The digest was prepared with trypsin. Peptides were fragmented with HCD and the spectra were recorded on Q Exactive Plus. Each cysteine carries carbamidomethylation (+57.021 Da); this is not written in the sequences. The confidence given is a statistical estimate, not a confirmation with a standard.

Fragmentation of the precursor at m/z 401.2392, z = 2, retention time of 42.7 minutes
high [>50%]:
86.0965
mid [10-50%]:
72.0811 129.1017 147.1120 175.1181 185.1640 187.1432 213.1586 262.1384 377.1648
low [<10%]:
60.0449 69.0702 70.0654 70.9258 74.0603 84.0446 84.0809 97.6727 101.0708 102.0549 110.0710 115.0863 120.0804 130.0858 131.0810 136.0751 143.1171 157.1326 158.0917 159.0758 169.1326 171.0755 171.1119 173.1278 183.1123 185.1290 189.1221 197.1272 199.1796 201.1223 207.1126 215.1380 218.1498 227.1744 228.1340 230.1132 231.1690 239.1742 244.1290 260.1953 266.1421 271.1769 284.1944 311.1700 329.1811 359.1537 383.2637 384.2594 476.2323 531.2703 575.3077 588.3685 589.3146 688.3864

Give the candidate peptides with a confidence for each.
IVLVDN[+0.9840]K (confidence 99%)

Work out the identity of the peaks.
[(147.1120, "y(1)"), (262.1384, "y(2)"), (377.1648, "y(3)"), (476.2323, "y(4)"), (589.3146, "y(5)"), (688.3864, "y(6)"), (213.1586, "b(2)"), (129.1017, "y(1)-H2O"), (130.0858, "y(1)-NH3"), (244.1290, "y(2)-H2O"), (359.1537, "y(3)-H2O"), (185.1640, "a(2)"), (72.0811, "Imm-V"), (84.0809, "Imm-K-NH3"), (86.0965, "Imm-L/I")]

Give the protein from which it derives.
Immunoglobulin J chain (JCHAIN, P01591), residues 28 to 34.